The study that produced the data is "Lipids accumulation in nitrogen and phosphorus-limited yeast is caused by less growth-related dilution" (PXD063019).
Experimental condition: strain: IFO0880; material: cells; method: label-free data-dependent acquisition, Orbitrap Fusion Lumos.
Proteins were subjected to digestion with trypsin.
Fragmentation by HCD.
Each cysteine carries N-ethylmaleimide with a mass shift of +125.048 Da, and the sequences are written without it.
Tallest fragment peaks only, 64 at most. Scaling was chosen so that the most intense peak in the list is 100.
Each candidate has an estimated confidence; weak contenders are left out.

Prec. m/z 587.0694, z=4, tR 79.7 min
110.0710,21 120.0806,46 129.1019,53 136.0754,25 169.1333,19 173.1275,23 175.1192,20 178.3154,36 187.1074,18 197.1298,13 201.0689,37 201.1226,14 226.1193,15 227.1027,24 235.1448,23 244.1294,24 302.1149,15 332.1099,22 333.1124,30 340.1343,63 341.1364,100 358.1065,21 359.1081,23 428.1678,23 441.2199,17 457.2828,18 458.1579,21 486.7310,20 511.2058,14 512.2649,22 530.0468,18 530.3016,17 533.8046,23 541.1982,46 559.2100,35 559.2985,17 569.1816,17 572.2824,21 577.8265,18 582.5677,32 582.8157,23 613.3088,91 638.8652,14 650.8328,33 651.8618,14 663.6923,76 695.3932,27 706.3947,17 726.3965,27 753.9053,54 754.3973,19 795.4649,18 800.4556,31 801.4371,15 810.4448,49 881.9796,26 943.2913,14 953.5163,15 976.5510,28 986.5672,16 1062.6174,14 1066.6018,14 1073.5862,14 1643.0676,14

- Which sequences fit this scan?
  IDKPEYPLSHVLNLLTAHER
Certainty: confident

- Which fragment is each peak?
  H immonium 110.0710
Y immonium 136.0754
y1 175.1192
a2 201.1226
y3 441.2199
y4 512.2649
y18 4+ 530.0468
y18 4+ isotope 530.3016
y9 2+ 533.8046
parent-H2O 4+ 582.5677
parent-NH3 4+ 582.8157
y5 613.3088
y11 2+ 651.8618
y17 3+ 663.6923
y12 2+ 695.3932
y18 3+ 706.3947
y6 726.3965
b13 2+ 753.9053
y14 2+ 800.4556
b14-H2O 2+ 801.4371
b14 2+ 810.4448
y15 2+ 881.9796
y8 953.5163
y9 1066.6018